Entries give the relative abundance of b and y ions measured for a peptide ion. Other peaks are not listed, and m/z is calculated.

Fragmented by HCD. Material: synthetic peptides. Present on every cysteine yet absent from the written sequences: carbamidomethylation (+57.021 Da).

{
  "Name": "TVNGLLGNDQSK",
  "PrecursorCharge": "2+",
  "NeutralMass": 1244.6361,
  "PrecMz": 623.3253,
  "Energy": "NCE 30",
  "mass": [147.113,201.123,234.145,315.166,362.203,372.188,477.230,591.273,648.295,761.379,874.463,931.484,1045.527],
  "RelativeIntensity": [60,519,60,40,90,70,80,100,999,919,160,330,420],
  "ann": ["y1","b2","y2","b3","y3","b4","y4","y5","y6","y7","y8","y9","y10"]
}

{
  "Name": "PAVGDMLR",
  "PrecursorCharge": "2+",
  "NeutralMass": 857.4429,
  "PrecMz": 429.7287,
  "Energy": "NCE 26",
  "mass": [169.097,175.119,268.166,288.203,325.187,419.243,440.214,534.270,591.292,690.360,761.397],
  "RelativeIntensity": [619,60,100,20,20,180,20,60,619,999,769],
  "ann": ["b2","y1","b3","y2","b4","y3","b5","y4","y5","y6","y7"]
}

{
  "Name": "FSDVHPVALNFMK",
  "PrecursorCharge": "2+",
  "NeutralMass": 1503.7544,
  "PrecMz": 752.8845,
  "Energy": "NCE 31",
  "mass": [147.113,235.108,278.153,350.135,425.222,449.203,460.257,483.756,528.787,539.265,540.777,578.321,586.262,635.834,652.349,679.350,683.315,723.386,782.383,822.454,853.420,919.507,966.504,1056.566,1080.547,1227.616,1358.656],
  "RelativeIntensity": [150,30,140,270,90,50,50,20,170,130,20,20,350,40,100,60,30,120,50,70,80,999,90,160,200,120,50],
  "ann": ["y1","b2","y2","b3","y3","b4","y8^2","b9^2","y9^2","y4","b10^2","y10^2","b5","y11^2","y5","y12^2","b6","y6","b7","y7","b8","y8","b9","y9","b10","b11","b12"]
}